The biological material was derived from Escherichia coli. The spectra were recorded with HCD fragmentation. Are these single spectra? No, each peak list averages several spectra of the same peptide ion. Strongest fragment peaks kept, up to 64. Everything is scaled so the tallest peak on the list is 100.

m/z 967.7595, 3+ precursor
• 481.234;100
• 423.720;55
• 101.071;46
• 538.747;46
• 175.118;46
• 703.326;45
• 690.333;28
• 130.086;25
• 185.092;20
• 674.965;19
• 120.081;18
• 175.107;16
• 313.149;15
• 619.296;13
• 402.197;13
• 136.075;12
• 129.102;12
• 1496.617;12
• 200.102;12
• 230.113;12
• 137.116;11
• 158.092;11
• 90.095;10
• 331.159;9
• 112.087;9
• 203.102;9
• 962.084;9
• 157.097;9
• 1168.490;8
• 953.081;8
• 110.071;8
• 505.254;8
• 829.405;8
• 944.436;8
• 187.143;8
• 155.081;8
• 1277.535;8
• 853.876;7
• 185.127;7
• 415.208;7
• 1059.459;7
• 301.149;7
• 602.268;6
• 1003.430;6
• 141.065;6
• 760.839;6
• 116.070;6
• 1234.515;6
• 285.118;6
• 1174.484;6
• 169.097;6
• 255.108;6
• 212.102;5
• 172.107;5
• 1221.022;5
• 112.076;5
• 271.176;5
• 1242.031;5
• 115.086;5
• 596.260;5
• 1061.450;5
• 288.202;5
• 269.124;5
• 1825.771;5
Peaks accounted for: 101.071 = Imm-Q, 112.087 = Imm-R-NH3, 120.081 = Imm-F, 158.092 = y1-NH3, 172.107 = internal QA-CO, 175.107 = a2, 175.118 = y1, 185.092 = b2-H2O, 200.102 = internal QA, 203.102 = b2, 212.102 = internal TQ-H2O, 230.113 = internal TQ, 271.176 = y2-NH3, 288.202 = y2, 301.149 = internal TQA, 313.149 = b3-H2O, 331.159 = b3, 402.197 = b4, 415.208 = y7-NH3 2+, 423.720 = y7 2+, 481.234 = y8 2+, 505.254 = y4, 538.747 = y9 2+, 596.260 = y10 2+, 602.268 = y5-NH3, 619.296 = y5, 690.333 = y6, 703.326 = y12 2+, 760.839 = y13 2+, 829.405 = y7-NH3, 853.876 = y14 2+, 944.436 = y8-NH3, 962.084 = p-NH3 3+, 1003.430 = y16-NH3 2+, 1059.459 = y9-NH3, 1168.490 = y19-NH3 2+, 1174.484 = y10-NH3, 1242.031 = y20-NH3 2+, 1277.535 = y21-NH3 2+, 1496.617 = b12, 1825.771 = b15
Best candidate: TTQAFSQDC(cam)RWDTLDDDRANGC(cam)IR (very high, 99%)
Chemical formula: C117H181N39O44S2
Theoretical neutral mass: 2900.2566 Da
Stretches of unproven order: F5-R10, T13-L14, G21-C22